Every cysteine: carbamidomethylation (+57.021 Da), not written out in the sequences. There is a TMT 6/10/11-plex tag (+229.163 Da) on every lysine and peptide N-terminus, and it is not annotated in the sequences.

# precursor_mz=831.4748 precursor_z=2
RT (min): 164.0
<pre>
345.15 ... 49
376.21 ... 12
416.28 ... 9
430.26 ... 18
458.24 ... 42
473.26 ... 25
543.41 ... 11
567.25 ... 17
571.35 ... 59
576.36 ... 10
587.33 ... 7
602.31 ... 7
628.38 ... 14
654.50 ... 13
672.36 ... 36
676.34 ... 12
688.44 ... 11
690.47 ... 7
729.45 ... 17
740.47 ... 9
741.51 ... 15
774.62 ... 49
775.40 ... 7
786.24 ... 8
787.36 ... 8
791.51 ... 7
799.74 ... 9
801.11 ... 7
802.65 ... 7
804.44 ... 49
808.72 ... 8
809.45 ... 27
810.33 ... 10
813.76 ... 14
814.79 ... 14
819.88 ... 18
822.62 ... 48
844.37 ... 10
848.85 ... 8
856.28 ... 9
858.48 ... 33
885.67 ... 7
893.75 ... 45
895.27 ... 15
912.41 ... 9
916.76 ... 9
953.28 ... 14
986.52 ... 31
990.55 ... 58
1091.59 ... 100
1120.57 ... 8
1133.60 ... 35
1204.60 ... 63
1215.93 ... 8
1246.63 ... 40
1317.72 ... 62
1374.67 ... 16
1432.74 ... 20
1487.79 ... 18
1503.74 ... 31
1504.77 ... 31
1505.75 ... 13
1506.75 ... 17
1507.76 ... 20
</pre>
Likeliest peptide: DLLTGEQFIQLR (99%)
Elemental formula: C72[13C]4H125N18[15N]O22
Error: -0.0 ppm
Cleavages seen: 11 of 11
Neutral mass: 1660.935 Da
Order not fixed by the main ion series: none
Interpreted peaks: 416.28 [y3], 676.34 [y5], 804.44 [y6], 990.55 [y8], 1091.59 [y9], 1204.60 [y10], 1317.72 [y11], 345.15 [b1], 458.24 [b2], 571.35 [b3], 672.36 [b4], 729.45 [b5], 858.48 [b6], 986.52 [b7], 1133.60 [b8], 1246.63 [b9], 1374.67 [b10], 1487.79 [b11], 787.36 [y6-NH3], 654.50 [b4-H2O], 430.26 [a2], 543.41 [a3], 822.62 [prec-H2O 2+]

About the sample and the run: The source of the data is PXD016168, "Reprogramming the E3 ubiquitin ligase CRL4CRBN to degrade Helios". The sample material stems from Homo sapiens. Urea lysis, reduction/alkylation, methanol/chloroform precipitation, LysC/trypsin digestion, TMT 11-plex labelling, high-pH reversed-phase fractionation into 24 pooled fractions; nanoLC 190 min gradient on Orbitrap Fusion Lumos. The protein sample was treated with trypsin for digestion. Acquisition: CID on Orbitrap Fusion Lumos. Fragment m/z values are accurate only to about 0.5.